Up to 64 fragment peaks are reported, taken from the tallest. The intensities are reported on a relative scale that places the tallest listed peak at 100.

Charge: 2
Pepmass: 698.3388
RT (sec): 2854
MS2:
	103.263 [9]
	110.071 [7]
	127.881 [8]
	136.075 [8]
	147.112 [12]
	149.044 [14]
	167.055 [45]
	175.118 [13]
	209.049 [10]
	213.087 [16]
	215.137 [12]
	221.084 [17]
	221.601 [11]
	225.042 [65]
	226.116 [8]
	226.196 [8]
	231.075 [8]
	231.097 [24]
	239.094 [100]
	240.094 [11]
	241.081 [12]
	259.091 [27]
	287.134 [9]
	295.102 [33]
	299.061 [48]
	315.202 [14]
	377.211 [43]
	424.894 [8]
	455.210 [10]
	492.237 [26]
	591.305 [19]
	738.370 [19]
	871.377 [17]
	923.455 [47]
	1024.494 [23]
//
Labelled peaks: 175.118 -> y1 +R, 377.211 -> y3 +TT, 492.237 -> y4 +N(deam), 591.305 -> y5 +V, 738.370 -> y6 +F, 923.455 -> y8 +GQ, 1024.494 -> y9 +T, 259.091 -> b2 +EE, 241.081 -> b2-H2O, 455.210 -> b4-H2O, 231.097 -> a2, 287.134 -> int. TGQ
Peptide candidates:
#1 EELTGQFVN(deam)TTR (99%)
Mods: deamidation on N9
Elemental formula: C59H94N16O23
Calculated mass: 1394.6678 Da
Precursor mass error: -3.4 ppm
Intensity explained: 36%
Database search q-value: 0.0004
Protein's organism: Nitrospira moscoviensis
Residues the ladder does not order: G5-Q6

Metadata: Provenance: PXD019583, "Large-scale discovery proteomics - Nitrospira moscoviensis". The sample was prepared from Nitrospira moscoviensis. Digestion was done with trypsin. The spectra were recorded on Q Exactive.